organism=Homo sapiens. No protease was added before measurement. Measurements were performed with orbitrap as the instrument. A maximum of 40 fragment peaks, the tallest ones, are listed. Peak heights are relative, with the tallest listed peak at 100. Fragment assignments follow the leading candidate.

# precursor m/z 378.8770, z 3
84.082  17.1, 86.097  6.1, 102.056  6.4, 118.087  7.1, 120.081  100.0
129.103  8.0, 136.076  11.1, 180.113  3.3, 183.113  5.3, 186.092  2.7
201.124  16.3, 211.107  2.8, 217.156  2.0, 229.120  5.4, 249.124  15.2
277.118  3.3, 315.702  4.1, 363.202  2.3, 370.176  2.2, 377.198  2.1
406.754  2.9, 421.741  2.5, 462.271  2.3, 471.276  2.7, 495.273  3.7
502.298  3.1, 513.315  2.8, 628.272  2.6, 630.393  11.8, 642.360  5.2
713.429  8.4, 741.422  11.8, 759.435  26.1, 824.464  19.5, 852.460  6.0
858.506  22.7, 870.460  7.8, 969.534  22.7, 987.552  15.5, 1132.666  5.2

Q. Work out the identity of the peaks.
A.
ion	m/z
imm(K-NH3)	84.082
imm(E)	102.056
y1	118.087
imm(F)	120.081
EV-CO internal	201.124
EV-H2O internal	211.107
y2	217.156
EV internal	229.120
a2	249.124
b2	277.118
y5(2+)	315.702
y4	502.298
VEKR internal	513.315
y5	630.393
y6-H2O	741.422
y6	759.435
y7	858.506
y8-H2O	969.534
y8	987.552

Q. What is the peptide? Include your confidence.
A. FEVEKREVV
Probability: 0.99

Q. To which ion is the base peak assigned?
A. m/z 120.081 is imm(F): the immonium ion of phenylalanine.

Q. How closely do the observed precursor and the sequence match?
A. +1.0 ppm, based on a calculated m/z of 378.8766.

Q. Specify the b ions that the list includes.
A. b2.